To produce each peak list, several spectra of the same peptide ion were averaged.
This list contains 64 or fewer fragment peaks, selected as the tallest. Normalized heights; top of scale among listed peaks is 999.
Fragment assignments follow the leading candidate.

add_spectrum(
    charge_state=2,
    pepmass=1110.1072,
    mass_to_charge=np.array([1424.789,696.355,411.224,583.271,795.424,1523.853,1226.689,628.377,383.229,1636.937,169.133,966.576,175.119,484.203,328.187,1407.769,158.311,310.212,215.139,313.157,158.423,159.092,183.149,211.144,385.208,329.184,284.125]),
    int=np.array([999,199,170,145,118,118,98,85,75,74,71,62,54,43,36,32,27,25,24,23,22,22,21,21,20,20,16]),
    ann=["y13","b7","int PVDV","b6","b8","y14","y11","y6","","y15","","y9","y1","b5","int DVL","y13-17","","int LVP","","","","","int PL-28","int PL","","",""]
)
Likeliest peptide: GDPVDVLVPTPYPLQPGSVIR 90%
PTMs: none
Monoisotopic mass: 2218.1998 Da
Matched intensity: 88%
Protein: Inorganic pyrophosphatase (ppa, P0A7A9)
Organism: Escherichia coli

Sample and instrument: Sample: Escherichia coli. Note that fragmentation was by HCD.